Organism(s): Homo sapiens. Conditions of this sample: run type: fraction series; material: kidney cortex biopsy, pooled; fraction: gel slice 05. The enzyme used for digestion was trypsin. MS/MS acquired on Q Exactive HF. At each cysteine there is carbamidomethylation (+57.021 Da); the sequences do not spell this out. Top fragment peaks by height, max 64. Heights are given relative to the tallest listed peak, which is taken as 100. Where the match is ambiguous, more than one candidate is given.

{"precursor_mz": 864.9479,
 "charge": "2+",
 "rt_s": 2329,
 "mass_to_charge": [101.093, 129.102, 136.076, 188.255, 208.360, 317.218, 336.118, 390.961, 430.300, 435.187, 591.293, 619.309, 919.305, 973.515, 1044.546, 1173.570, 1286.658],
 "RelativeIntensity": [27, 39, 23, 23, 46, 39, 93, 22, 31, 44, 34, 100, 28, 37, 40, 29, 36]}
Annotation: 973.515 y9+, 1044.546 y10+, 1173.570 y11+, 1286.658 y12+
Top candidate: KAQDLEAAQALAQSER
P(correct): 90%
Modifications: none | Matched intensity: 21% | Cleavages seen: 4 of 15 | Source protein: Unconventional myosin-Vb (MYO5B, Q9ULV0) | Residues: 1433-1448 | Order not fixed by the main ion series: K1-D4, A8-R16